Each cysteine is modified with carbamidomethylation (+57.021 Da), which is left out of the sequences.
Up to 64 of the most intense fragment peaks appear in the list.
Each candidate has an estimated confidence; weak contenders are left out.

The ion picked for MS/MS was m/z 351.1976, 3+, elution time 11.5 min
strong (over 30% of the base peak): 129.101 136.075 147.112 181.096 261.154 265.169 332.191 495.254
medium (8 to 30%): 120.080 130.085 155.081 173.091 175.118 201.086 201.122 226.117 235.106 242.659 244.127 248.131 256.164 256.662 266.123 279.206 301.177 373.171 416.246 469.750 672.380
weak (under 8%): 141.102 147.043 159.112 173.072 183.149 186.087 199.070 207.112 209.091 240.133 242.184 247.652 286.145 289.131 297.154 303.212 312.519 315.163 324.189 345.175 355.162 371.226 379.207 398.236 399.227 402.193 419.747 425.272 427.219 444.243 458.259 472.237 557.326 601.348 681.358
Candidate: IKESVYANK
How sure: 99%
Calculated mass: 1050.5710 Da
Error: +0.0 ppm
Matched intensity: 48%
From protein: poly(A)-specific ribonuclease (ccr-4, B3GWC3)
Organism: Caenorhabditis elegans
Measured neutral mass: 1050.571 Da
Ion assignments:
y1 147.112
y2 261.154
y3 332.191
y4 495.254
y4^2+ 248.131
y6 681.358
y8^2+ 469.750
b2 242.184
b3 371.226
b4 458.259
b5 557.326
y1-H2O 129.101
y1-NH3 130.085
y2-NH3 244.127
y3-NH3 315.163
int(KES) 345.175
int(KESV) 444.243
Imm-Y 136.075

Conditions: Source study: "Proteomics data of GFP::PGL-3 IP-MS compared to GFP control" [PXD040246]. This sample is of Caenorhabditis elegans origin. Experimental condition: material: embryos; treatment: heat stress (26 °C); extract: GFP-Trap immunoprecipitation. Digestion was done with trypsin. Which instrument and fragmentation? Orbitrap Exploris 480 and HCD.